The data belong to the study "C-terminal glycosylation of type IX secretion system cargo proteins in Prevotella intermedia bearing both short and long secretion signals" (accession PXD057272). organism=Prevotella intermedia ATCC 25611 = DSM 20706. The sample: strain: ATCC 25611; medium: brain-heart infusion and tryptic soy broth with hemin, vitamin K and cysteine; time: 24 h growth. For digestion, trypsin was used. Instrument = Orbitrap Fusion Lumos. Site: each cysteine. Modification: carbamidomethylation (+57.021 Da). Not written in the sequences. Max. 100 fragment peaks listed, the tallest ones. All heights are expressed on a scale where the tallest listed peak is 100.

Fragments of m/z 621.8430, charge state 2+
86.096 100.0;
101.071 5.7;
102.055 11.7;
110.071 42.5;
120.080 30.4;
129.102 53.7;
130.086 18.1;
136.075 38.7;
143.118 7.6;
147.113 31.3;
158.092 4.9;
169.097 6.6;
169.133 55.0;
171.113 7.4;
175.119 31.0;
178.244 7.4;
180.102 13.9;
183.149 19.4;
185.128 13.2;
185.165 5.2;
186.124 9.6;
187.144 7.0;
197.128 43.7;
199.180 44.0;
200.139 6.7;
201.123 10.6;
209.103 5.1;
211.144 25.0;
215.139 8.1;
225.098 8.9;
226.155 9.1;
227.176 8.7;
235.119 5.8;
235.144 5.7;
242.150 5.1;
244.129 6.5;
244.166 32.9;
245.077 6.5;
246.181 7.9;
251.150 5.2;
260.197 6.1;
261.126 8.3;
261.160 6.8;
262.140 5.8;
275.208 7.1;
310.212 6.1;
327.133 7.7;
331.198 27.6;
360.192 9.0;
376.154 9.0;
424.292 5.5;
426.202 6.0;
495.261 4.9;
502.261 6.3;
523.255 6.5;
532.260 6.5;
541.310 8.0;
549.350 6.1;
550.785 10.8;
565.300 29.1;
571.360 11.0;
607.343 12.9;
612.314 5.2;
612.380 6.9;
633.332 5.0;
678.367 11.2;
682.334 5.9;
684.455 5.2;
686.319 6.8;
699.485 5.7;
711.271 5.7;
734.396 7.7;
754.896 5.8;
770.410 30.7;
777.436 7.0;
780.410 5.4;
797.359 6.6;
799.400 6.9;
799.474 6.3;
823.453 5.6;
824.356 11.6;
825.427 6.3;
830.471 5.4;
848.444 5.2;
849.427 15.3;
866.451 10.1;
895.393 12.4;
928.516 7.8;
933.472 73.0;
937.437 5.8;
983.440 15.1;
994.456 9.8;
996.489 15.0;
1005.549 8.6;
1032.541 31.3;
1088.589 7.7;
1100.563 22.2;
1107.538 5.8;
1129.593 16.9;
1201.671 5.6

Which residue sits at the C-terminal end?
K, that is, lysine.

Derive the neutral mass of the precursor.
It is 1241.671 Da, since (m/z − 1.00728) × 2 gives that value.

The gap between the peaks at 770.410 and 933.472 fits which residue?
Difference 163.062, in line with tyrosine (Y) (residue mass 163.063).

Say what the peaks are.
  86.096 Imm-L/I
  129.102 y(1)-H2O
  130.086 y(1)-NH3
  136.075 Imm-Y
  147.113 y(1)
  183.149 a(2)
  211.144 b(2)
  226.155 y(2)-H2O
  244.166 y(2)
  310.212 b(3)
  331.198 y(3)
  360.192 int. PVY
  426.202 int. VYY
  523.255 int. PVYY
  565.300 y(9)²⁺
  607.343 y(5)
  686.319 int. PVYYY
  770.410 y(6)
  799.400 b(6)
  933.472 y(7)
  1032.541 y(8)
  1129.593 y(9)

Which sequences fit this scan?
- IPVYYYISPK (0.99)

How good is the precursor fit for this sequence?
The m/z calculates to 621.8421, so the error is +1.5 ppm.

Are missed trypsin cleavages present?
No missed cleavages.

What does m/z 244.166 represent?
It is y(2) at m/z 244.166: the last 2 residues (PK), charge 1+.

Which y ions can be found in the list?
y1, y2, y3, y5, y6, y7, y8 and y9.